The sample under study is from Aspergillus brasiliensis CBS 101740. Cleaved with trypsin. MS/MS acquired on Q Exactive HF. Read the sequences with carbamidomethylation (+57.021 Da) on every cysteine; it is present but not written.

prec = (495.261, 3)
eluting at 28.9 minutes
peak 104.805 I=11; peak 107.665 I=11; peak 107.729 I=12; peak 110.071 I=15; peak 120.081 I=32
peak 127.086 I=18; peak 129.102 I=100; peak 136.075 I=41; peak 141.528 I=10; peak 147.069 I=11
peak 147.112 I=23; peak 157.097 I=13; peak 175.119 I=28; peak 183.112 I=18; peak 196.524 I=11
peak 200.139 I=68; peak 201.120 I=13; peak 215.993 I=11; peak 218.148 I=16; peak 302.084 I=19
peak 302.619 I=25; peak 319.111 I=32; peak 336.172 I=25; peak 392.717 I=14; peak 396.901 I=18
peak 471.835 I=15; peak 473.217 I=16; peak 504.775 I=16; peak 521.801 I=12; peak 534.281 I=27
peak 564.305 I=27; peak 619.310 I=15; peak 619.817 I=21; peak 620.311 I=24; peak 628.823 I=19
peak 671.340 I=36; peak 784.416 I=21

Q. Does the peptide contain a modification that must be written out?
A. Modifications to report: none.

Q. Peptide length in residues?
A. A total of 12 residues.

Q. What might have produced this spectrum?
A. NIETELIHACKR (confidence 0.99)

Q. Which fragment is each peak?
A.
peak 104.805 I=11 [?]; peak 107.665 I=11 [?]; peak 107.729 I=12 [?]; peak 110.071 I=15 [immonium H]; peak 120.081 I=32 [?]
peak 127.086 I=18 [?]; peak 129.102 I=100 [?]; peak 136.075 I=41 [?]; peak 141.528 I=10 [?]; peak 147.069 I=11 [?]
peak 147.112 I=23 [?]; peak 157.097 I=13 [?]; peak 175.119 I=28 [y1+]; peak 183.112 I=18 [?]; peak 196.524 I=11 [?]
peak 200.139 I=68 [a2+]; peak 201.120 I=13 [?]; peak 215.993 I=11 [?]; peak 218.148 I=16 [?]; peak 302.084 I=19 [?]
peak 302.619 I=25 [?]; peak 319.111 I=32 [?]; peak 336.172 I=25 [y5++]; peak 392.717 I=14 [y6++]; peak 396.901 I=18 [?]
peak 471.835 I=15 [?]; peak 473.217 I=16 [?]; peak 504.775 I=16 [y8-H2O++]; peak 521.801 I=12 [?]; peak 534.281 I=27 [y4+]
peak 564.305 I=27 [y9++]; peak 619.310 I=15 [?]; peak 619.817 I=21 [y10-H2O++]; peak 620.311 I=24 [y10-NH3++]; peak 628.823 I=19 [y10++]
peak 671.340 I=36 [y5+]; peak 784.416 I=21 [y6+]

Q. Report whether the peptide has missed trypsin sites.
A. 1, after K11.

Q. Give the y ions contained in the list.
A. y1, y4, y5, y6, y9 and y10.

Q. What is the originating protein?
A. NADP-dependent oxidoreductase domain-containing protein (ASPBRDRAFT_28791, A0A1L9UPB6), residues 181 to 192.

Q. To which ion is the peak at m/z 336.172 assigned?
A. m/z 336.172 is labelled y5++, which refers to the last 5 residues (HACKR), charge 2+.